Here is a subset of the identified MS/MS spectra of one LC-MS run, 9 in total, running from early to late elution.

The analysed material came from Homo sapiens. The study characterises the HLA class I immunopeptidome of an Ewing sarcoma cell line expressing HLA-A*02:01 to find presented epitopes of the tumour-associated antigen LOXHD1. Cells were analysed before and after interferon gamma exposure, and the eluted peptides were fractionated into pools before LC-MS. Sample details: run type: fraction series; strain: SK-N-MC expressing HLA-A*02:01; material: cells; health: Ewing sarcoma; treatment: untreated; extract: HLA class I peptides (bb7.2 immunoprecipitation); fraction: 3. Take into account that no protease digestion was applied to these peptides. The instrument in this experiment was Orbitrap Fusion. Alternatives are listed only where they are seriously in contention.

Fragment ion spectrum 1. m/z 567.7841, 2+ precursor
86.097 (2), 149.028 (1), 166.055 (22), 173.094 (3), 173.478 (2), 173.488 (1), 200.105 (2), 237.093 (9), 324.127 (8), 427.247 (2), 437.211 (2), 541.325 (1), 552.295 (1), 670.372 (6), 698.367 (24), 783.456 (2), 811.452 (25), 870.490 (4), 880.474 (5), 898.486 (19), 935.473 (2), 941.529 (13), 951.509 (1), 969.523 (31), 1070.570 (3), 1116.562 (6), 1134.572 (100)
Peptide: AQARAAEISAM(+15.99)
How sure: 99%
Annotation: 86.097 is immonium L/I, 166.055 is y1, 173.094 is y2-CH4SO, 200.105 is b2, 237.093 is y2, 324.127 is y3, 427.247 is b4, 437.211 is y4, 552.295 is b6-NH3, 670.372 is a7, 698.367 is b7, 783.456 is a8, 811.452 is b8, 870.490 is a9, 880.474 is b9-H2O, 898.486 is b9, 935.473 is y9, 941.529 is a10, 951.509 is b10-H2O, 969.523 is b10, 1134.572 is p

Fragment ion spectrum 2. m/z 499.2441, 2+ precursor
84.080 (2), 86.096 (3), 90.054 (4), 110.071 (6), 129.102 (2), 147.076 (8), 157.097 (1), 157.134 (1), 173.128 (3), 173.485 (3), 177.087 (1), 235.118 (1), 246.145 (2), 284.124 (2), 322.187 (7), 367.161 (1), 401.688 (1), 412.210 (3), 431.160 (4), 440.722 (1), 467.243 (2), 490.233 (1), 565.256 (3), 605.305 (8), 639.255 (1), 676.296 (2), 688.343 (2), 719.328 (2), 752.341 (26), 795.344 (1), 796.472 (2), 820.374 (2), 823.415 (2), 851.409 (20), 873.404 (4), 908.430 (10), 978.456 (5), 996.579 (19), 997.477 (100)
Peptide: IAHPGEM(+15.99)VGA
How sure: 99%
Annotation: 86.096 is immonium L/I, 90.054 is y1, 110.071 is immonium H, 147.076 is y2, 157.134 is a2, 246.145 is y3, 284.124 is internal PGE, 322.187 is b3, 431.160 is internal PGEM(+15.99), 467.243 is p-CH4SO++, 490.233 is p-H2O++, 605.305 is b6, 676.296 is y7, 688.343 is b7-CH4SO, 752.341 is b7, 795.344 is y8-H2O, 823.415 is a8, 851.409 is b8, 908.430 is b9, 997.477 is p

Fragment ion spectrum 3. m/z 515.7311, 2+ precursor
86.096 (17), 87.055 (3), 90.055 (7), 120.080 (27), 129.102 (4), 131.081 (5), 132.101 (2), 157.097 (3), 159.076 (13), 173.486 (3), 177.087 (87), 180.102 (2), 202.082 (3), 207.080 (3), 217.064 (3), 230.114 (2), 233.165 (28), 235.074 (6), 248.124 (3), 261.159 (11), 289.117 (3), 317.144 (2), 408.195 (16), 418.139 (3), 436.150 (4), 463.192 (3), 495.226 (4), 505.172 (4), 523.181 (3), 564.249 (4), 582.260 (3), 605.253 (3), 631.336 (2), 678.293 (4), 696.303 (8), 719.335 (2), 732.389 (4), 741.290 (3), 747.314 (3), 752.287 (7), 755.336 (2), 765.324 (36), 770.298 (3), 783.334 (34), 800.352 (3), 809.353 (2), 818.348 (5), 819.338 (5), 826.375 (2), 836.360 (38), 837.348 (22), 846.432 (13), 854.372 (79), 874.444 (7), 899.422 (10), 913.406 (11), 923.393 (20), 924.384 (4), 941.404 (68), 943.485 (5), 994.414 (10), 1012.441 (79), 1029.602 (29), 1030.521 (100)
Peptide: FIM(+15.99)SSNSASA
How sure: 99%
Annotation: 86.096 is immonium L/I, 87.055 is immonium N, 90.055 is y1, 120.080 is immonium F, 159.076 is y2-H2O, 177.087 is y2, 202.082 is internal SN, 207.080 is internal M(+15.99)S-CO, 217.064 is internal M(+15.99)S-H2O, 230.114 is y3-H2O, 233.165 is a2, 235.074 is internal M(+15.99)S, 248.124 is y3, 261.159 is b2, 289.117 is internal SSN, 317.144 is y4-H2O, 408.195 is b3, 436.150 is internal M(+15.99)SSN, 495.226 is b4, 564.249 is b5-H2O, 582.260 is b5, 605.253 is y7-H2O, 678.293 is b6-H2O, 696.303 is b6, 719.335 is b7-CH4SO, 752.287 is y8-H2O, 755.336 is a7, 765.324 is b7-H2O, 770.298 is y8, 783.334 is b7, 826.375 is a8, 836.360 is b8-H2O, 837.348 is b8-NH3, 854.372 is b8, 913.406 is a9, 923.393 is b9-H2O, 924.384 is b9-NH3, 941.404 is b9

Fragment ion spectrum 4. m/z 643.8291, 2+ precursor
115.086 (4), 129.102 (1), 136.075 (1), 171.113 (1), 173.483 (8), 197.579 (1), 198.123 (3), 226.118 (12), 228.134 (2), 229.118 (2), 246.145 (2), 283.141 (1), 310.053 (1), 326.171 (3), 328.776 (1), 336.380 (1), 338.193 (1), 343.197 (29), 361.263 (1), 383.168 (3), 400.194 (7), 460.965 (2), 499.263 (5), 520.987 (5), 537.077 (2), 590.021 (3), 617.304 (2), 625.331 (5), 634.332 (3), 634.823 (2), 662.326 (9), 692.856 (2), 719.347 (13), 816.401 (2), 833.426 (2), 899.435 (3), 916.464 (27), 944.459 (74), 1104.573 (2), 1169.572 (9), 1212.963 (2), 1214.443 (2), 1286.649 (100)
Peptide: RQDVYGPQPQV
How sure: 99%
Annotation: 136.075 is immonium Y, 198.123 is internal PQ-CO, 226.118 is internal PQ, 228.134 is y2-H2O, 229.118 is y2-NH3, 246.145 is y2, 283.141 is internal GPQ, 326.171 is y3-NH3, 343.197 is y3, 383.168 is b3-NH3, 400.194 is b3, 499.263 is b4, 625.331 is y6, 634.332 is a5, 634.823 is p-H2O++, 662.326 is b5, 719.347 is b6, 816.401 is b7, 916.464 is a8, 944.459 is b8, 1169.572 is b10, 1286.649 is p

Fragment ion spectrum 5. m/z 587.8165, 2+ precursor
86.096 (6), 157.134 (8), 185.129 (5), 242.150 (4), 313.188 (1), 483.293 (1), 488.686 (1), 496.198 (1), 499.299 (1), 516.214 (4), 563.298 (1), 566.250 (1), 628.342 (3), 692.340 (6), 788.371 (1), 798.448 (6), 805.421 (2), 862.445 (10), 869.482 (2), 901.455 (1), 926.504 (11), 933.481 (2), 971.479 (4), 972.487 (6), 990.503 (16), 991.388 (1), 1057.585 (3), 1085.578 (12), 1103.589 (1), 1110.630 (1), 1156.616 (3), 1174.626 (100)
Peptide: ALGAGIERM(+15.99)GLA
How sure: 99%
Annotation: 86.096 is immonium L/I, 157.134 is a2, 185.129 is b2, 242.150 is b3, 313.188 is b4, 483.293 is b6, 499.299 is y5-CH4SO, 563.298 is y5, 628.342 is y6-CH4SO, 692.340 is y6, 798.448 is y8-CH4SO, 805.421 is y7, 862.445 is y8, 869.482 is y9-CH4SO, 926.504 is y10-CH4SO, 933.481 is y9, 972.487 is b10, 990.503 is y10, 1057.585 is a11, 1085.578 is b11, 1103.589 is y11, 1174.626 is p

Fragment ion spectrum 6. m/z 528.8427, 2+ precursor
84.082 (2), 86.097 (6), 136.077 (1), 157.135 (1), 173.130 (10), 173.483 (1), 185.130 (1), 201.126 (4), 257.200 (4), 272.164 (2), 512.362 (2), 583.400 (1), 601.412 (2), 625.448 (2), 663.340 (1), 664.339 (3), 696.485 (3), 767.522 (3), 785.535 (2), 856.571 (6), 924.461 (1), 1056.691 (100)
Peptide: SLAALKKALAA
How sure: 90%
Annotation: 84.082 is immonium K-NH3, 86.097 is immonium L/I, 173.130 is a2, 201.126 is b2, 272.164 is b3, 601.412 is y6, 785.535 is y8, 856.571 is y9, 1056.691 is p

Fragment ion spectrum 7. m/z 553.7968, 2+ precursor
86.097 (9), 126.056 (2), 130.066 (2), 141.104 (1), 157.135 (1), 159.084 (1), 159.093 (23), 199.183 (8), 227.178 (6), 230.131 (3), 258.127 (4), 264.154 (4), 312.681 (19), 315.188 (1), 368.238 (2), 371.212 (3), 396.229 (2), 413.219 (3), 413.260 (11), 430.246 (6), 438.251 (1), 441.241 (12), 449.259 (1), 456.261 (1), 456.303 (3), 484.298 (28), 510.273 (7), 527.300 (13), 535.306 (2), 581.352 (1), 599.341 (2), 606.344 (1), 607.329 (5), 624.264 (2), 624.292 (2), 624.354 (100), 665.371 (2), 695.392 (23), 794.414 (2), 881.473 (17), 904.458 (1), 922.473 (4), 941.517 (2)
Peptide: ALQETELRF
How sure: 90%
Annotation: 86.097 is immonium L/I, 157.135 is a2, 665.371 is y5, 794.414 is y6, 904.458 is y7-H2O, 922.473 is y7, 941.517 is b8

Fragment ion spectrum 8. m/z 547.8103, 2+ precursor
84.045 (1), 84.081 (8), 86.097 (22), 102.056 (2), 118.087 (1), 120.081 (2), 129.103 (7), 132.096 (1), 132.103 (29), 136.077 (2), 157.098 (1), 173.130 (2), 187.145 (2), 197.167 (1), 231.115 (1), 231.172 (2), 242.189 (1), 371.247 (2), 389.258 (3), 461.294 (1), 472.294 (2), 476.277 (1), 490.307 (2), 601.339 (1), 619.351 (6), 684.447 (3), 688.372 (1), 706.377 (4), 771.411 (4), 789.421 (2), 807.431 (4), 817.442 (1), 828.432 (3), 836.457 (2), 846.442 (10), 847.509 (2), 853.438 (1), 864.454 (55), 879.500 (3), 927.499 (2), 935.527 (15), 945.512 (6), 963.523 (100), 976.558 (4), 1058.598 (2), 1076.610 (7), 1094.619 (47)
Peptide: KLFTESTGVL
How sure: 99%
Annotation: 84.045 is immonium E-H2O, 84.081 is immonium K-NH3, 86.097 is immonium L/I, 102.056 is immonium E, 120.081 is immonium F, 129.103 is internal GV-CO, 132.103 is y1, 157.098 is internal GV, 231.172 is y2, 242.189 is b2, 371.247 is b3-H2O, 389.258 is b3, 472.294 is b4-H2O, 476.277 is y5, 490.307 is b4, 601.339 is b5-H2O, 619.351 is b5, 688.372 is b6-H2O, 706.377 is b6, 789.421 is b7-H2O, 807.431 is b7, 836.457 is a8, 846.442 is b8-H2O, 853.438 is y8, 864.454 is b8, 935.527 is a9, 945.512 is b9-H2O, 963.523 is b9, 1094.619 is p
Likely also present: TITRVLYEV [z=2] - 118.087 is y1, 684.447 is b6, 847.509 is b7, 879.500 is y7, 976.558 is b8

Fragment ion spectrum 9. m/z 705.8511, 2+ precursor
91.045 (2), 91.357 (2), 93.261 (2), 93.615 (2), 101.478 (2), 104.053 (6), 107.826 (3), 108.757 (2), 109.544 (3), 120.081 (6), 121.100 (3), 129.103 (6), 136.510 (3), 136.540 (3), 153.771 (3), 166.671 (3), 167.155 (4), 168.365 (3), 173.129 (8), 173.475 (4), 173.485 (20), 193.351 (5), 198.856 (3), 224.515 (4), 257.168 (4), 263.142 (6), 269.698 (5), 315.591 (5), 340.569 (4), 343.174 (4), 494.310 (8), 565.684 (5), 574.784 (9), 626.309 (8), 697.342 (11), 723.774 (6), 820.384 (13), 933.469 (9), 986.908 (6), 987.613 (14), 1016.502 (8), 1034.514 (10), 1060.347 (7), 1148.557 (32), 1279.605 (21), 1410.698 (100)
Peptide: KLSDFNDITNML
How sure: 90%
Annotation: 104.053 is immonium M, 120.081 is immonium F, 263.142 is y2, 574.784 is b10++, 697.342 is p-NH3++, 820.384 is b7, 933.469 is b8, 1016.502 is b9-H2O, 1034.514 is b9, 1148.557 is b10, 1279.605 is b11, 1410.698 is p